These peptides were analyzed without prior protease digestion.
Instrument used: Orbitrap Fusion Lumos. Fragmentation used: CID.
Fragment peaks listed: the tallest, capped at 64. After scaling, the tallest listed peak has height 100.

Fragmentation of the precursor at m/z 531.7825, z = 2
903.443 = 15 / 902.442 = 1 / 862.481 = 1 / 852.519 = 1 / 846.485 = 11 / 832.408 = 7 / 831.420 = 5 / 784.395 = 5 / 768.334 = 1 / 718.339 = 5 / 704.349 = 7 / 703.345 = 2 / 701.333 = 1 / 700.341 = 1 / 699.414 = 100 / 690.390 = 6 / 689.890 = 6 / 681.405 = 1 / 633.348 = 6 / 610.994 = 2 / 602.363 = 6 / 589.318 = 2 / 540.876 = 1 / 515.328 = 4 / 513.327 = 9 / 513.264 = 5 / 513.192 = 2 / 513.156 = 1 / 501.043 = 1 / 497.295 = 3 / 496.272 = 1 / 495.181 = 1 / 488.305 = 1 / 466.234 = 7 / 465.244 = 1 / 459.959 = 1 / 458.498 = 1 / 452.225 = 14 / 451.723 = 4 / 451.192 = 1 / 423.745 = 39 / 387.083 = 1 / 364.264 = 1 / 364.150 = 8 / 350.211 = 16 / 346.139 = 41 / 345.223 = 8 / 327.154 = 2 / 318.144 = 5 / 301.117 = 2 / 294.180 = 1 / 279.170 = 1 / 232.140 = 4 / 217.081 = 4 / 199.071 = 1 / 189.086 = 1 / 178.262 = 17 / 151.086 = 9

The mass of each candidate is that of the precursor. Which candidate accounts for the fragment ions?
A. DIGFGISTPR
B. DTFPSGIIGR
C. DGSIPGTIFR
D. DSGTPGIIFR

Choice B, DTFPSGIIGR.

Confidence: almost certain, 99%
Matched peaks: a_2 at 189.086; b_2-H2O at 199.071; b_2 at 217.081; y_2 at 232.140; y_3 at 345.223; b_3-H2O at 346.139; y_7++ at 350.211; b_3 at 364.150; y_8++ at 423.745; y_5 at 515.328; y_6 at 602.363; y_7-H2O at 681.405; y_7 at 699.414; b_7 at 718.339; b_8 at 831.420; y_8 at 846.485